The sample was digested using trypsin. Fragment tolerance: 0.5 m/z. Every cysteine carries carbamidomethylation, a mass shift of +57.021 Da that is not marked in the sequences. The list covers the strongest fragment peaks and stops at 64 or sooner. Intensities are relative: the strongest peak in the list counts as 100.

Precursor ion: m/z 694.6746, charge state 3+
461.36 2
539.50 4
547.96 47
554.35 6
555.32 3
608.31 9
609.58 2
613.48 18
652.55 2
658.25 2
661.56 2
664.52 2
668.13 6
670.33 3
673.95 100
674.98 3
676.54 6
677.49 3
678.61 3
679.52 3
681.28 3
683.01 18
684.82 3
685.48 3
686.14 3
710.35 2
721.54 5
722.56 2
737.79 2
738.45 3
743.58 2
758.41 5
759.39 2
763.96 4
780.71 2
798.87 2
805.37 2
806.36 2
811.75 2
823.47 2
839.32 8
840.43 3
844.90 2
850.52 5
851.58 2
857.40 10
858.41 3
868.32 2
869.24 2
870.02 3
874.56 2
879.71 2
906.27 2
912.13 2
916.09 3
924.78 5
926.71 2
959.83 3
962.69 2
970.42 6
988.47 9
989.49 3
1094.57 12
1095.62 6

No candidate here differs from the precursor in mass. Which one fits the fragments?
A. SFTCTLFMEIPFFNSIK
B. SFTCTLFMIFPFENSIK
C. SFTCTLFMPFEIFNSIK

C = SFTCTLFMPFEIFNSIK. Count the b and y ions that match: 10 for A, 10 for B and 12 for C.

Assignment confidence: 99%
Explained peaks: y4 (461.36), y9^2+ (547.96), y5 (608.31), y10^2+ (613.48), b11^2+ (681.28), b6 (710.35), y6 (721.54), y6 M+1 (722.56), y12^2+ (743.58), b7-H2O (839.32), b7-H2O M+1 (840.43), y7 (850.52), y7 M+1 (851.58), b7 (857.40), b7 M+1 (858.41), b8-H2O (970.42), b8 (988.47), b8 M+1 (989.49), y9 (1094.57), y9 M+1 (1095.62)